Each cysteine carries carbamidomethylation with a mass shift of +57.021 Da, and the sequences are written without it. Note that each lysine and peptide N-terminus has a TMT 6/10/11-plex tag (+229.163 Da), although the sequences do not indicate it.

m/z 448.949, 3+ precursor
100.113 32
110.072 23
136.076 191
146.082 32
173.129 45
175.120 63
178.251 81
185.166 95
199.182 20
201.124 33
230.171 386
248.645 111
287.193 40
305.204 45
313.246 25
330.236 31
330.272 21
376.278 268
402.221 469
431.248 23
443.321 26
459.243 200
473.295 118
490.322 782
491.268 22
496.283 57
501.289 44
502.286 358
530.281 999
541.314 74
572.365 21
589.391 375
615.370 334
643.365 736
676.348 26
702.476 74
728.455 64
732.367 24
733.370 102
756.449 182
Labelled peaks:
b4+ 530.281
y2+ 490.322
b5+ 643.365
b2+ 402.221
cleaved tag 230.171
y3+ 589.391
a4+ 502.286
a5+ 615.370
y1+ 376.278
b3+ 459.243
b6+ 756.449
y2-NH3+ 473.295
y4+ 702.476
a6+ 728.455
b1+ 287.193
a3+ 431.248
y3-NH3+ 572.365
Match: GN[Deamidated]GAILVNK [99%]
Modifications: deamidation on N2
Monoisotopic mass: 1343.8178 Da
Species: Desulfitobacterium hafniense
Precursor neutral mass: 1343.825 Da
Order not fixed by the main ion series: none

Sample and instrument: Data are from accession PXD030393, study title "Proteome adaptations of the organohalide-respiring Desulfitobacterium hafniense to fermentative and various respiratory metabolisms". Material from Desulfitobacterium hafniense DCB-2 was analysed. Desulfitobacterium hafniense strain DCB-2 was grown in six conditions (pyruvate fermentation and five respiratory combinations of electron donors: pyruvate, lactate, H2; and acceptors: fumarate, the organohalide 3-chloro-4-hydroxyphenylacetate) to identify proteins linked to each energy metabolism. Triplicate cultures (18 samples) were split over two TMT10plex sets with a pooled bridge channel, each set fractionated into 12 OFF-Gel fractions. Sample conditions: strain: DCB-2; material: cells; extract: OFF-Gel peptide fraction; fraction: 11. Enzymatic digestion was performed using trypsin. MS2 spectra: HCD, acquired on Orbitrap Fusion Lumos.